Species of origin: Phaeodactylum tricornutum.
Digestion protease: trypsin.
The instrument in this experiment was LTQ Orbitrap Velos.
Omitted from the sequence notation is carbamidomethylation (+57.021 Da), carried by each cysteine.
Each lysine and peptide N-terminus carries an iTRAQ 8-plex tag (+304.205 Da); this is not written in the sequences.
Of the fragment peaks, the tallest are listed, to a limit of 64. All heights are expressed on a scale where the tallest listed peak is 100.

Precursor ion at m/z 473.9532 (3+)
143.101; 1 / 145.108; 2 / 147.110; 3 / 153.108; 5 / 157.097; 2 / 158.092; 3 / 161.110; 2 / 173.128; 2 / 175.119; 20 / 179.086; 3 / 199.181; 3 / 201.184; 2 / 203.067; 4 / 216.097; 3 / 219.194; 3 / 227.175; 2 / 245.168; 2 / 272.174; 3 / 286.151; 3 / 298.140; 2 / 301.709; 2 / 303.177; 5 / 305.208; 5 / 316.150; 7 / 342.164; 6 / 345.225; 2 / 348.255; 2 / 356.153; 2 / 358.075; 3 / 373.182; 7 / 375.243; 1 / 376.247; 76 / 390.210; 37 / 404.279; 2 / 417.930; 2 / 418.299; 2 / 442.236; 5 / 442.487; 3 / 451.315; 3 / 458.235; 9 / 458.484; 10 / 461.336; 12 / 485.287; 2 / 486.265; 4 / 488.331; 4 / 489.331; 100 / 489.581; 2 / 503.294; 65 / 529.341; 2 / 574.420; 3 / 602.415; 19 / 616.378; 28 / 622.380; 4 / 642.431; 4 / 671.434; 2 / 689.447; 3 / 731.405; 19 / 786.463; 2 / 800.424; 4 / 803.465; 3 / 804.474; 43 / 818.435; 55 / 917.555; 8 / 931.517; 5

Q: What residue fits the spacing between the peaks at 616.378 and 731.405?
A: With a residue mass of 115.027, aspartate (D) matches the gap of 115.027.

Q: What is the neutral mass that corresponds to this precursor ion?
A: 1418.838 Da, where the mass equals 3 times (m/z − 1.00728).

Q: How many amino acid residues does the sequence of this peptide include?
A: 10 amino acid residues.

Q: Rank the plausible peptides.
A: ALISDILSQR
Est. probability: 0.99

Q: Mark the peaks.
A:
  175.119 y1
  303.177 y2
  390.210 y3
  503.294 y4
  616.378 y5
  731.405 y6
  818.435 y7
  931.517 y8
  376.247 b1
  489.331 b2
  602.415 b3
  689.447 b4
  804.474 b5
  917.555 b6
  158.092 y1-NH3
  286.151 y2-NH3
  373.182 y3-NH3
  485.287 y4-H2O
  486.265 y4-NH3
  800.424 y7-H2O
  671.434 b4-H2O
  786.463 b5-H2O
  348.255 a1
  461.336 a2
  574.420 a3
  199.181 internal-LI-CO
  203.067 internal-SD
  216.097 internal-SQ
  227.175 internal-LI
  298.140 internal-ISD-H2O
  316.150 internal-ISD

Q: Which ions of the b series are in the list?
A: b1, b2, b3, b4, b5 and b6.

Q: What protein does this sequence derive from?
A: Uncharacterized protein (PTTT1_LOCUS52108, A0A8J9XA50), residues 811 to 820.

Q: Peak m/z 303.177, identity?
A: The signal at m/z 303.177 corresponds to y2, namely the last 2 residues (QR), charge 1+.

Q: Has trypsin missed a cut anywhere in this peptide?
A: It has none.